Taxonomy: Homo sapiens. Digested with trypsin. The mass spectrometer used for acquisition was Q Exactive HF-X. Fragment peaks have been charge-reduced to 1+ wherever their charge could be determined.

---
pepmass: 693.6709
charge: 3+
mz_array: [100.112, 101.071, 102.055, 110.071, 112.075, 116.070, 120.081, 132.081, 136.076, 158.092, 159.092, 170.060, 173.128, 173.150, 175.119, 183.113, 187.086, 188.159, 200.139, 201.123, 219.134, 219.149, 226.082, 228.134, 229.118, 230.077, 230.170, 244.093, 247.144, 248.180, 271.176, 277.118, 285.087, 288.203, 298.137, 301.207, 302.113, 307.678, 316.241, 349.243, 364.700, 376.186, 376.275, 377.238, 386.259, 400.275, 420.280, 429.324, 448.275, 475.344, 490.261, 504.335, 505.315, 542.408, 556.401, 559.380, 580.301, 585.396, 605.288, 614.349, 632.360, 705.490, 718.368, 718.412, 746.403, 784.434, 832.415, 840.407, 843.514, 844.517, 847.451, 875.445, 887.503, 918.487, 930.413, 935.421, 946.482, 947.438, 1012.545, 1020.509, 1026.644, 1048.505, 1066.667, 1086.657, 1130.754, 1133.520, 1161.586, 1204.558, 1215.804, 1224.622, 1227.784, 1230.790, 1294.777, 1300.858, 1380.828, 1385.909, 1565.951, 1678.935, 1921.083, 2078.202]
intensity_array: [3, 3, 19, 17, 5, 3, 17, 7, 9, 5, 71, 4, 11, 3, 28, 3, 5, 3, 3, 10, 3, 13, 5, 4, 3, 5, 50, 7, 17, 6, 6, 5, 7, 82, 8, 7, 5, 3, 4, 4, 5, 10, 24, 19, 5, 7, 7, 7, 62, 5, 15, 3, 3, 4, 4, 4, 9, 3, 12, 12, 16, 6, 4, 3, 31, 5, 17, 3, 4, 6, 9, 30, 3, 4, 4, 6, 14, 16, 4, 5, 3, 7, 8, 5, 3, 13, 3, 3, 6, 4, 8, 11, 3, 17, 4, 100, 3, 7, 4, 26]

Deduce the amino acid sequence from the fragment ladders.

The neutral mass calculated from the precursor m/z 693.6709 and charge 3+ is 2077.991 Da.

y series, reading in from the C-terminus, initial value water plus a proton (19.018):
y1 175.119: +156.101 = R
y2 288.203: +113.084 = L/I
y4 490.261: +202.058 = a mass that would fit A + M, or D + S
y5 605.288: +115.027 = D
y6 718.368: +113.080 = L/I
y7 832.415: +114.047 = N
y8 947.438: +115.023 = D
y9 1133.520: +186.082 = W
y10 1204.558: +71.038 = A
How far from the last y ion to MH+? 874.44 = a gap, not read here

Here is the b series, read from the N-terminus and starting from a proton (1.007):
b1 377.238: +376.231 = F with the terminal +229.16
b2 448.275: +71.037 = A
b4 632.360: +184.085 = a mass that would fit P + S
b5 746.403: +114.043 = N
b6 875.445: +129.042 = E
b7 946.482: +71.037 = A

Result: (tmt)-FA[gap 184.085]NEAWDNLD[gap 202.058]LR, incomplete where a mass is shown. Read L as L or I.

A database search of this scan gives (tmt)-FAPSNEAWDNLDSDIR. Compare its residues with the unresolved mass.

- PS: calculated 184.085, observed 184.085
- SD: calculated 202.059, observed 202.058
Calculated mass 2077.991 Da; observed 2077.991 Da.

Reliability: 0.99
Ion assignments: 288.20 [y2] | 159.09 [immonium W] | 448.28 [b2] | 230.17 [whole tag] | 746.40 [b5] | 875.45 [b6] | 175.12 [y1] | 102.06 [immonium E] | 377.24 [b1] | 120.08 [immonium F] | 832.42 [y7] | 947.44 [y8] | 632.36 [b4] | 490.26 [y4] | 946.48 [b7] | 1133.52 [y9] | 605.29 [y5] | 614.35 [b4-H2O] | 201.12 [int. LD-CO] | 847.45 [a6] | 420.28 [a2] | 244.09 [int. NE] | 271.18 [y2-NH3] | 226.08 [int. NE-H2O] | 158.09 [y1-NH3] | 230.08 [int. DN] | 302.11 [int. WD] | 718.37 [y6] | 918.49 [a7] | 228.13 [int. NL] | 930.41 [y8-NH3] | 349.24 [a1] | 229.12 [int. LD] | 1204.56 [y10] | 718.41 [a5] | 200.14 [int. NL-CO]